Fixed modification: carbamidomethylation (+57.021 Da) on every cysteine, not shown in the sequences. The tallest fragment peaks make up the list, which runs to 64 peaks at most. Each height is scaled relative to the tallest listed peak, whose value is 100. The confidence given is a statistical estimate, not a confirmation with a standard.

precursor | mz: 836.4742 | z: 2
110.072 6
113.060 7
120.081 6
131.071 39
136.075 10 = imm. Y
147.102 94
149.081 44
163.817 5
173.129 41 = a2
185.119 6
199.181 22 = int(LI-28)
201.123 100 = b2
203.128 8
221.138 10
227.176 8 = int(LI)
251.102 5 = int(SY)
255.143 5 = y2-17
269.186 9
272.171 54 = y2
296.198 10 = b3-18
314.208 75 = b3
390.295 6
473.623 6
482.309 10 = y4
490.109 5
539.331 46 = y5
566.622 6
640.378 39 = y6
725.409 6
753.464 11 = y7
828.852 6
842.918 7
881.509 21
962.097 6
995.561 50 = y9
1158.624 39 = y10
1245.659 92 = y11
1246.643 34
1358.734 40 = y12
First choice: SLILSYNQLTGPIPR [near certain]
Mods: none | Chemical formula: C76H126N20O22 | Mass error: -1.0 ppm | Share of listed intensity explained: 66% | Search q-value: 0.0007 | Protein: Polygalacturonase inhibitor 1 (FOR1, Q8GT95) | Position in protein: 195-209 | Protein's organism: Oryza sativa | Residues whose order the peaks leave open: S1-L2, N7-Q8, P12-I13, P14-R15

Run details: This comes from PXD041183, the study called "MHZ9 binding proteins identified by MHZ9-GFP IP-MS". Source species: Oryza sativa. Sample conditions: material: etiolated seedlings; treatment: ethylene; dose: 10 μL/L; time: 8 h ethylene, 2-day-old seedlings; extract: GFP-Trap immunoprecipitation. The protease here was trypsin. Spectrometer: Q Exactive.